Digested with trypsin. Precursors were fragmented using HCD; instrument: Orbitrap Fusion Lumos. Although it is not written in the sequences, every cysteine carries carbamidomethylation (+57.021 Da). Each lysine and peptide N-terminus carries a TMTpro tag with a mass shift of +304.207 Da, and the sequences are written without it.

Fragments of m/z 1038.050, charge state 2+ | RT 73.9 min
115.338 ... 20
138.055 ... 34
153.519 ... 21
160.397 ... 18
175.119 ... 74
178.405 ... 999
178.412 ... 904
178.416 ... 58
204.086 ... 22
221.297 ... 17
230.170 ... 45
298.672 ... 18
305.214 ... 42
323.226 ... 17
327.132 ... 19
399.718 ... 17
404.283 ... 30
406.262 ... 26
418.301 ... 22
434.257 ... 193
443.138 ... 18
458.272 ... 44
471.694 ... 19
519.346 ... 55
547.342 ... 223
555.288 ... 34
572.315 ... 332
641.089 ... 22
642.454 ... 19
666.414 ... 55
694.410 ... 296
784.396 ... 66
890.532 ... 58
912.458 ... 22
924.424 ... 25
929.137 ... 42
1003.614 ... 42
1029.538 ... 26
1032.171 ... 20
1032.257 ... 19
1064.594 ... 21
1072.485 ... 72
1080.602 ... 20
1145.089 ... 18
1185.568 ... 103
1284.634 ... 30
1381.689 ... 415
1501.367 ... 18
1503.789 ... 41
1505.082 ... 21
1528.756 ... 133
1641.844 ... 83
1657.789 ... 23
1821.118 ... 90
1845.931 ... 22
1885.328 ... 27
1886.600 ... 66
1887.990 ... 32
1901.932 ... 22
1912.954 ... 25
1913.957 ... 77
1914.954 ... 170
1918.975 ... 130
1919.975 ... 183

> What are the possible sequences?
* ELFPVLCQPDNPSVR: very strong

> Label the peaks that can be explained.
y(1)+	175.12
whole tag	305.21
int(PDN)	327.13
a(1)+	406.26
b(1)+	434.26
y(4)+	458.27
a(2)+	519.35
b(2)+	547.34
y(5)-NH3+	555.29
y(5)+	572.32
a(3)+	666.41
b(3)+	694.41
y(7)+	784.40
b(5)+	890.53
y(8)+	912.46
b(6)+	1003.61
p-NH3++	1029.54
y(9)+	1072.49
y(10)+	1185.57
y(11)+	1284.63
y(12)+	1381.69
b(10)+	1503.79
y(13)+	1528.76
y(14)+	1641.84